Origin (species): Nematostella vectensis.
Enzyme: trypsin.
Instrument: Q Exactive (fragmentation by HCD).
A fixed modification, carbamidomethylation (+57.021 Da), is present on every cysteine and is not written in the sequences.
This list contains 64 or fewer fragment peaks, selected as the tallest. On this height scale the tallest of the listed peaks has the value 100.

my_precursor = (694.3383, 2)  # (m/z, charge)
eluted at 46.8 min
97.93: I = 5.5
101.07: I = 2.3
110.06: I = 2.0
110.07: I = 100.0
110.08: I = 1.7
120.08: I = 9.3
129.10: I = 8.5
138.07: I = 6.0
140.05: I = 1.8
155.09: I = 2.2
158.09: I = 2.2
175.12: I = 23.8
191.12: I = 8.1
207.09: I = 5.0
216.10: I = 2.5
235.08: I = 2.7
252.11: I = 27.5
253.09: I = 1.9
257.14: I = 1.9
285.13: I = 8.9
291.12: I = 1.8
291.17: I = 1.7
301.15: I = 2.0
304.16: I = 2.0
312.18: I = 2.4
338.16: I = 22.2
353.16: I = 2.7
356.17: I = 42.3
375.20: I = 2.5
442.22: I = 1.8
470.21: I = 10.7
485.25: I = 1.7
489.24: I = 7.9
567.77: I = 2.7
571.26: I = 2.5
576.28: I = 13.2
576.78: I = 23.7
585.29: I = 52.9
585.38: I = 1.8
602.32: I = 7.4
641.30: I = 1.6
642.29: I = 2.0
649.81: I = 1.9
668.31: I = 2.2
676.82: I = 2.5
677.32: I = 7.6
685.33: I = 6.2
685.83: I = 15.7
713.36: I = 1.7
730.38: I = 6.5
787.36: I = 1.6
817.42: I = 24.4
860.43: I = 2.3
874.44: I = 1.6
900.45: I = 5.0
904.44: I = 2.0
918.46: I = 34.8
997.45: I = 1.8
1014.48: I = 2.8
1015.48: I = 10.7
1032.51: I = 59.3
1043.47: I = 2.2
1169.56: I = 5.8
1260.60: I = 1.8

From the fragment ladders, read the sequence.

The precursor, m/z 694.3383 with charge state 2+, has neutral mass 1386.662 Da.

y series read C-terminus first; origin at water plus a proton (19.018):
y1 175.12: +156.10 = R
y2 304.16: +129.04 = E
y3 375.20: +71.04 = A
y4 489.24: +114.04 = N
y5 602.32: +113.08 = L/I
y6 730.38: +128.06 = Q
y7 817.42: +87.04 = S
y8 918.46: +101.04 = T
y9 1032.51: +114.05 = N
y10 1169.56: +137.05 = H
From the last y ion up to MH+: 218.11 = a gap consistent with A + F

The b ladder begins at 1.007 (a proton) and is read from the N-terminus:
b? 356.17: +355.16 = an unresolved gap
b? 470.21: +114.04 = N
b? 571.26: +101.05 = T

These steps get as far as [218.11 Da]HNTSQLNAER, leaving the gaps open. Each L may be isoleucine.

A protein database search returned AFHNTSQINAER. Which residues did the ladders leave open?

The gap of 218.11 is AF, calculated 218.106.
Peptide mass: 1386.664 Da (calculated).

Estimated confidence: 99%
Identified fragments:
ion	m/z
y1	175.12
y2	304.16
y3	375.20
y4	489.24
y5	602.32
y6	730.38
y7	817.42
y8	918.46
y9	1032.51
y10	1169.56
y10 2+	585.29
b3	356.17
b4	470.21
b5	571.26
y1-NH3	158.09
y6-NH3	713.36
y8-H2O	900.45
y9-NH3	1015.48
y10-H2O 2+	576.28
y10-NH3 2+	576.78
b3-H2O	338.16
a2	191.12
a4	442.22
p-H2O 2+	685.33
p-NH3 2+	685.83
internal-NT	216.10
internal-HN	252.11
internal-FH-CO	257.14
internal-FH	285.13
internal-HNT	353.16
immonium Q	101.07
immonium H	110.07
immonium F	120.08